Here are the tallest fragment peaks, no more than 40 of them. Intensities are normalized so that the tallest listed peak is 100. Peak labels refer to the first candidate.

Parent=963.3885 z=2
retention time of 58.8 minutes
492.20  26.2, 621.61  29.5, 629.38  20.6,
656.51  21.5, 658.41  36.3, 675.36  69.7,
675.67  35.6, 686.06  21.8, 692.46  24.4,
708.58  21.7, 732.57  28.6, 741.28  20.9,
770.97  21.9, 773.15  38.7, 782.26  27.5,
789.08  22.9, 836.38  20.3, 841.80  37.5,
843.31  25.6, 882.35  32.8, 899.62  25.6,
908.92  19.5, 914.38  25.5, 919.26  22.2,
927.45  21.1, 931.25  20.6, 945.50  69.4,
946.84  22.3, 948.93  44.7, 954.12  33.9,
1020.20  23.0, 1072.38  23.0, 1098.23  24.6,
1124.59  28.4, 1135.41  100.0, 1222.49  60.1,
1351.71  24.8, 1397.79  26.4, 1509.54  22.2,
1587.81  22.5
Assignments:
492.20,y4
686.06,b6-H2O
741.28,y13²⁺
773.15,b7-H2O
836.38,y7
841.80,y15²⁺
954.12,p-H2O²⁺
1072.38,b10-H2O
1135.41,y10
1222.49,y11
1351.71,y12
Peptide call: GWSDEESPAMQSESTER
Confidence: 99%
Alternative assignments: none
Modifications: none
Share of listed intensity explained: 33%
Bonds covered: 7 of 16
Source protein: Uncharacterized protein (AB1Y20_010170, A0AB34K618)
Location: 126-142
Protein's organism: Prymnesium parvum

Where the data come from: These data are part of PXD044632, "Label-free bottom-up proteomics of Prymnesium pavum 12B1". The sample comes from Prymnesium parvum. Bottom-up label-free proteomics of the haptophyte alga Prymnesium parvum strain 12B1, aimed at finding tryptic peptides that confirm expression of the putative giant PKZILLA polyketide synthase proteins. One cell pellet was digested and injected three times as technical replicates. The sample: strain: 12B1; material: lyophilized cell pellet; extract: tryptic peptides (urea/SDS lysate). Peptides were produced with trypsin as the protease. Measured on Orbitrap Fusion (CID). Fragment masses are of low resolution, good to about 0.5 m/z.